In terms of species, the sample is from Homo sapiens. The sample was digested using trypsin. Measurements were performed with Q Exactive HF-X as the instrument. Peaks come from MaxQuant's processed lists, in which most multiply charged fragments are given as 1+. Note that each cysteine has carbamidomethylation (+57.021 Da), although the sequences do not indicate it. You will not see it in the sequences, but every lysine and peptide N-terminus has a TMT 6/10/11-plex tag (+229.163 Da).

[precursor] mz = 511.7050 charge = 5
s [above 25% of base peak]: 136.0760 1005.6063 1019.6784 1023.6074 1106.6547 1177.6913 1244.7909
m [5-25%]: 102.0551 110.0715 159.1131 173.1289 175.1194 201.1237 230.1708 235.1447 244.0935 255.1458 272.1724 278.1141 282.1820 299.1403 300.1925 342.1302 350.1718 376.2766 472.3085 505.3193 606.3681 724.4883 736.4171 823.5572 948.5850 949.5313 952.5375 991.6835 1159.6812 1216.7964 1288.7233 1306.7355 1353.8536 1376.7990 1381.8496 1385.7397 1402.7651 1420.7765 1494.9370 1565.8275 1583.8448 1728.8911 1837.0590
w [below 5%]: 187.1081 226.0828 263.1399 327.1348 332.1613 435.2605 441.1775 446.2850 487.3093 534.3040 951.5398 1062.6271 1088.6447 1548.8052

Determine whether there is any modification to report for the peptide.
No modifications to list.

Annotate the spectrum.
1244.7909 is b7, 1019.6784 is b5, 376.2766 is y1, 110.0715 is H immonium, 823.5572 is b3, 505.3193 is y2, 230.1708 is cleaved tag, 102.0551 is E immonium, 342.1302 is internal PED, 1381.8496 is b8, 1353.8536 is a8, 1420.7765 is y10-H2O, 1216.7964 is a7, 606.3681 is y3, 1494.9370 is b9, 991.6835 is a5, 724.4883 is b2, 487.3093 is y2-H2O

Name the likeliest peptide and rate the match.
1. HKVPVPQHLPEDLTEK, 0.99

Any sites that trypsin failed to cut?
1, namely after K2.

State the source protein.
Pogo transposable element with KRAB domain (POGK, Q9P215), residues 323 to 338.